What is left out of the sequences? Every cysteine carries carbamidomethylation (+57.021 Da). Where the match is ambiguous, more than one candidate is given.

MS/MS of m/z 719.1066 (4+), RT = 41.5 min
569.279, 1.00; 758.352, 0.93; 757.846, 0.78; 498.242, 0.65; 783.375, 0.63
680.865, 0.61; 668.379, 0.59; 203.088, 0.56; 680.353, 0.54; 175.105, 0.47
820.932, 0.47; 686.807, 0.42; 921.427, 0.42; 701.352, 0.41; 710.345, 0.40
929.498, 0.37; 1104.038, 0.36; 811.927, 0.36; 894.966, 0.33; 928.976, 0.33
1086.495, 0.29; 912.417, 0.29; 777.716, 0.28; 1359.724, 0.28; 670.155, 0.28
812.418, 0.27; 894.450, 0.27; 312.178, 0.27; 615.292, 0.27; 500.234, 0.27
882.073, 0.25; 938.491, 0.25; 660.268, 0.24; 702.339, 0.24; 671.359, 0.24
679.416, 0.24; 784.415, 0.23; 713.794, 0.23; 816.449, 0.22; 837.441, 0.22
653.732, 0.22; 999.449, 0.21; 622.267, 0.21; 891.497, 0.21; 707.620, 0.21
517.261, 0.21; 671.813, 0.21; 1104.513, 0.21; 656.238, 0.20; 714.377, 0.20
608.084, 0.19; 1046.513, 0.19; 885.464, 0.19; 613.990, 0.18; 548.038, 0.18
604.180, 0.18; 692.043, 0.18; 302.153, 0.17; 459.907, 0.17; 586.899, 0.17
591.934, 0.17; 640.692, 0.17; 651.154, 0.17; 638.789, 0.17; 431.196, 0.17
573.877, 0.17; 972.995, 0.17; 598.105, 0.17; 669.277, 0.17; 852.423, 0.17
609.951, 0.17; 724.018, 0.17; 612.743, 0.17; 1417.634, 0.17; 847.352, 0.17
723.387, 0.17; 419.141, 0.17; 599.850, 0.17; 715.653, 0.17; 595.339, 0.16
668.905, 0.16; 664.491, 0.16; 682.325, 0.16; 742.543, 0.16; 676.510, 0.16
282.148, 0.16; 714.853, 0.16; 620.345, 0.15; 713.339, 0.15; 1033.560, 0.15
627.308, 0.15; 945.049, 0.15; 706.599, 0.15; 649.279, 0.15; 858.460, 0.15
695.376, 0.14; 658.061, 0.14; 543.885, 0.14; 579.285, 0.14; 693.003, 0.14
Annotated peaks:
m/z 312.178: y2 +HR
m/z 498.242: y4 +GE
m/z 569.279: y5 +A
m/z 783.375: y7 +DV
m/z 912.417: y8 +E
m/z 999.449: y9 +S
m/z 500.234: y9++
m/z 1417.634: y13
m/z 757.846: y14++ +P
m/z 203.088: b2 +MA
m/z 302.153: b3 +V
m/z 431.196: b4 +E
m/z 837.441: b7 +IHR
m/z 1033.560: b9 +PV
m/z 1359.724: b13
m/z 820.932: b16++ +PPS
m/z 671.359: b13-H2O++
m/z 811.927: b16-H2O++
m/z 812.418: b16-NH3++
m/z 885.464: b17-H2O++
m/z 928.976: b18-H2O++
m/z 714.853: prec-NH3++++
m/z 419.141: internal SSED
m/z 758.352: y14++ isotope
Sequences that fit:
1. MAVEIHRPVPGTAPPSFSSEDVAGEHR: secure, 99%
Modified residues: none
Formula: C124H193N37O40S
Calculated mass: 2872.3926 Da
Mass error: +1.6 ppm
Intensity explained: 34%
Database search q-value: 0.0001
From protein: Transmembrane protein (TGME49_212300, S8G5E3)
Position in protein: 604-630
Species: Toxoplasma gondii
Residues the ladder does not order: M1-A2, I5-R7, P8-V9, P10-A13, P15-S16, F17-S18, D21-V22, G24-E25, H26-R27

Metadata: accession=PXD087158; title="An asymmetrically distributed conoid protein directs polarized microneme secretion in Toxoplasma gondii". Taxon: Toxoplasma gondii ME49. Biotinylated proteins enriched on streptavidin magnetic beads, separated by SDS-PAGE, in-gel reduced, alkylated and trypsin-digested; peptides analysed by LC-MS/MS on Orbitrap Astral and Orbitrap Eclipse. Sample details: extract: streptavidin enrichment of biotinylated proteins, in-gel tryptic digest. Cleavage enzyme: trypsin.